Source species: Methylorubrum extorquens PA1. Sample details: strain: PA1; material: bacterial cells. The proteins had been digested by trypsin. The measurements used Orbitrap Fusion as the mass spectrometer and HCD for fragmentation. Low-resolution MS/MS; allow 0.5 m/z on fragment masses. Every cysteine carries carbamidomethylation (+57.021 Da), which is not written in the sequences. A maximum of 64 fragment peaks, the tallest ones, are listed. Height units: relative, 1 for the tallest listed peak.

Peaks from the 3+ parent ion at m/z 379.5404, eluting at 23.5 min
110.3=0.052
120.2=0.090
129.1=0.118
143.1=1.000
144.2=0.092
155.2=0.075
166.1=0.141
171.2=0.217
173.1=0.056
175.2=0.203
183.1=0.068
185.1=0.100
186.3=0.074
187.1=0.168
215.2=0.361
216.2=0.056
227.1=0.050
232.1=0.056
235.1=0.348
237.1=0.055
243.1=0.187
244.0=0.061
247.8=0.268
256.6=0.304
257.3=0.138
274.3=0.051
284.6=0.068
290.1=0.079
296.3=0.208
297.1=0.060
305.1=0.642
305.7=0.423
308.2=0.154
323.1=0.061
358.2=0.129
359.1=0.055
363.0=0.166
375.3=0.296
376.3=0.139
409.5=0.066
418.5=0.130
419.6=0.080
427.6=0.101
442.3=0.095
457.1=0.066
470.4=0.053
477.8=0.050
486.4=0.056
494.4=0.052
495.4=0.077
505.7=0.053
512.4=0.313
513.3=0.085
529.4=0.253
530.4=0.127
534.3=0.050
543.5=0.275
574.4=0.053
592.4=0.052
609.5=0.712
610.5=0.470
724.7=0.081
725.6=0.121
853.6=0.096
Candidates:
1. AVIEDPHTVR [0.99]
Formula: C49H81N15O16; Precursor error: +0.7 ppm; Measured neutral mass: 1135.599 Da; Residues whose order the peaks leave open: A1-V2
Annotation: 110.3 = imm(H) | 143.1 = a_2 | 171.2 = b_2 | 175.2 = y_1 | 274.3 = y_2 | 296.3 = y_5-H2O²⁺ | 305.1 = y_5²⁺ | 363.0 = y_6²⁺ | 375.3 = y_3 | 418.5 = y_7-H2O²⁺ | 427.6 = y_7²⁺ | 494.4 = y_4-H2O | 495.4 = y_4-NH3 | 512.4 = y_4 | 513.3 = y_4+i | 592.4 = y_5-NH3 | 609.5 = y_5 | 853.6 = y_7